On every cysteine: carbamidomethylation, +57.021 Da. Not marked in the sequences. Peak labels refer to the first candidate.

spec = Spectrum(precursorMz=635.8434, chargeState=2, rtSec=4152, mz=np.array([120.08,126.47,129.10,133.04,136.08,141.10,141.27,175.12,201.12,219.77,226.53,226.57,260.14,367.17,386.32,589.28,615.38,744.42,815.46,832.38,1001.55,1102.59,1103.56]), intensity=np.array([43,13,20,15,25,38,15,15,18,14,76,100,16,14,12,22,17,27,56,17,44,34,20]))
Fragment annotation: 815.46 y7 | 1001.55 y8 | 141.10 a2 | 1102.59 y9 | 744.42 y6 | 615.38 y5 | 175.12 y1
Rank 1: APTWAEVEVLR
Estimated confidence: almost certain, 99%
Modified residues: none
Chemical formula: C58H91N15O17
Precursor error: +0.4 ppm
Intensity explained: 35%
Measured neutral mass: 1269.672 Da

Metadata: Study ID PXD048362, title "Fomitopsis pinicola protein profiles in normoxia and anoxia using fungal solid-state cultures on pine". This one is from Fomitopsis pinicola. The sample was digested using trypsin. The instrument was Orbitrap Exploris 480.